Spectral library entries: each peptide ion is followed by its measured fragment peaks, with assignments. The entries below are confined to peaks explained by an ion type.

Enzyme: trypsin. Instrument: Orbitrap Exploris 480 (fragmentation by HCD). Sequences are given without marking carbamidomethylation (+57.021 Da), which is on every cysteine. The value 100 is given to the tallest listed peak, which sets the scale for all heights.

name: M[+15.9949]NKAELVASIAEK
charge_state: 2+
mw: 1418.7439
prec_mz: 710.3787
peakList:
  - [129.102, 100, "y1-H2O"]
  - [147.113, 42, "y1"]
  - [1030.578, 42, "y10"]
  - [347.193, 26, "y3"]
  - [959.541, 25, "y9"]
  - [130.086, 22, "y1-NH3"]
  - [258.145, 20, "y2-H2O"]
  - [618.347, 17, "y6"]
  - [262.086, 17, "b2"]
  - [717.416, 15, "y7"]
  - [830.498, 14, "y8"]
  - [276.156, 14, "y2"]
  - [547.309, 14, "y5"]
  - [701.871, 12, "p-NH3²⁺"]
  - [579.839, 12, "y11²⁺"]
  - [461.217, 11, "b4"]
Match probability: 99%

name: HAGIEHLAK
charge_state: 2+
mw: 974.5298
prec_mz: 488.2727
peakList:
  - [110.071, 100, "Imm-H"]
  - [129.102, 55, "y1-H2O"]
  - [147.113, 27, "y1"]
  - [209.104, 23, "b2"]
  - [323.159, 23, "b6²⁺"]
  - [380.192, 20, "internal-IEH"]
  - [130.086, 19, "y1-NH3"]
  - [508.252, 13, "b5"]
  - [181.109, 12, "a2"]
  - [218.150, 12, "y2"]
  - [838.480, 9, "y8"]
  - [645.306, 9, "b6"]
  - [767.443, 8, "y7"]
Match probability: 99%

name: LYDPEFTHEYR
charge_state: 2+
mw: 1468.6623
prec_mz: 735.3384
peakList:
  - [1078.494, 100, "y8"]
  - [539.751, 64, "y8²⁺"]
  - [136.076, 62, "Imm-Y"]
  - [175.119, 47, "y1"]
  - [249.160, 46, "a2"]
  - [852.400, 46, "y6"]
  - [110.071, 30, "Imm-H"]
  - [705.331, 29, "y5"]
  - [1193.522, 28, "y9"]
  - [227.103, 22, "internal-PE"]
  - [981.442, 21, "y7"]
  - [604.283, 21, "y4"]
  - [338.182, 20, "y2"]
  - [120.081, 20, "Imm-F"]
  - [199.108, 15, "internal-PE-CO"]
Match probability: 99%

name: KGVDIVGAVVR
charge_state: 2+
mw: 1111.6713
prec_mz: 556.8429
peakList:
  - [984.583, 100, "y10"]
  - [828.493, 71, "y8"]
  - [600.382, 67, "y6"]
  - [713.466, 54, "y7"]
  - [501.314, 51, "y5"]
  - [175.119, 28, "y1"]
  - [927.562, 26, "y9"]
  - [400.219, 23, "b4"]
  - [285.192, 15, "b3"]
  - [548.331, 12, "p-NH3²⁺"]
  - [513.303, 11, "b5"]
  - [485.308, 10, "a5"]
  - [186.124, 9, "b2"]
  - [169.097, 9, "b2-NH3"]
  - [267.182, 8, "b3-H2O"]
  - [257.198, 8, "a3"]
  - [383.191, 7, "b4-NH3"]
  - [382.208, 7, "b4-H2O"]
  - [228.135, 7, "internal-VGA"]
  - [272.124, 6, "internal-GVD"]
  - [839.499, 6, "b9"]
  - [257.161, 6, "y2-NH3"]
  - [444.293, 6, "y4"]
  - [612.376, 5, "b6"]
  - [547.837, 5, "p-H2O²⁺"]
Match probability: 99%

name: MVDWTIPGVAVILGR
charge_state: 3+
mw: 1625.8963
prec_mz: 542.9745
peakList:
  - [628.414, 100, "y6"]
  - [458.308, 83, "y4"]
  - [881.556, 82, "y9"]
  - [557.377, 67, "y5"]
  - [784.504, 51, "y8"]
  - [155.081, 46, "internal-PG"]
  - [345.225, 46, "y3"]
  - [203.121, 32, "a2"]
  - [254.150, 30, "internal-PGV"]
  - [441.282, 29, "y9²⁺"]
  - [346.143, 25, "b3"]
  - [385.150, 23, "internal-DWT-H2O"]
  - [232.141, 21, "y2"]
  - [325.187, 20, "internal-PGVA"]
  - [727.482, 20, "y7"]
  - [175.119, 17, "y1"]
  - [159.091, 15, "Imm-W"]
  - [728.343, 15, "b6-H2O"]
  - [615.259, 14, "b5-H2O"]
  - [633.269, 14, "b5"]
  - [231.117, 14, "b2"]
  - [403.161, 14, "internal-DWT"]
  - [302.113, 13, "internal-DW"]
  - [143.118, 12, "internal-VA-CO"]
  - [424.254, 11, "internal-PGVAV"]
  - [746.352, 10, "b6"]
  - [185.165, 10, "internal-VI-CO"]
  - [328.198, 7, "y3-NH3"]
  - [284.197, 7, "internal-AVI"]
  - [171.113, 7, "internal-VA"]
  - [215.114, 7, "y2-NH3"]
  - [127.087, 7, "internal-PG-CO"]
  - [229.658, 6, "y4²⁺"]
  - [213.160, 6, "internal-VI"]
  - [274.119, 6, "internal-DW-CO"]
Match probability: 99%